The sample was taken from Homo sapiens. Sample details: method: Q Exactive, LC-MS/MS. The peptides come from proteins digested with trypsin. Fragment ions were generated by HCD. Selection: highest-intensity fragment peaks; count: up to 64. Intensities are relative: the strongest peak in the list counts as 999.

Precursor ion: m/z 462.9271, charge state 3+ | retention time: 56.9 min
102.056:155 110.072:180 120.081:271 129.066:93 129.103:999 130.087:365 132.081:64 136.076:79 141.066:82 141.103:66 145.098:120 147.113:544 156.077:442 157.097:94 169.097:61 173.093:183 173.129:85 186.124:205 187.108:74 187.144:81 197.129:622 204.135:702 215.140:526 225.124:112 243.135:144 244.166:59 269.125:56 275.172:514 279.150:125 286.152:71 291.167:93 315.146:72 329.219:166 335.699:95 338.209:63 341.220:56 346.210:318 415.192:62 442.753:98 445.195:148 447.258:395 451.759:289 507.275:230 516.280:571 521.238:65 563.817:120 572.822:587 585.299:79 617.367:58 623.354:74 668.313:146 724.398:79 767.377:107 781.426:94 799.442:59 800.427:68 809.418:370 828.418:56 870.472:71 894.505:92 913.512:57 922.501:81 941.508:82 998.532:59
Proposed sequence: ELLEREGLTAAGK [secure, 99%]
Modified residues: none
Molecular formula: C59H103N17O21
Monoisotopic mass: 1385.7514 Da
Share of listed intensity explained: 66%
Source protein: Protein OS-9 (OS9, Q13438)
Protein's organism: Homo sapiens
Observed mass: 1385.759 Da
Annotation: {"a1": 102.056, "AG internal": 129.066, "y1-H2O": 129.103, "y1-NH3": 130.087, "TA-CO internal": 145.098, "y1": 147.113, "TA internal": 173.093, "y2-H2O": 186.124, "y2-NH3": 187.108, "y2": 204.135, "a2": 215.140, "b2-H2O": 225.124, "b2": 243.135, "y3": 275.172, "ER internal": 286.152, "b3-H2O": 338.209, "y4": 346.210, "ERE internal": 415.192, "y9-H2O^2+": 442.753, "y5": 447.258, "y9^2+": 451.759, "y10-H2O^2+": 507.275, "y10^2+": 516.280, "y11-H2O^2+": 563.817, "y11^2+": 572.822, "y7": 617.367, "b5-H2O": 623.354, "b7-H2O": 809.418, "b8-H2O": 922.501}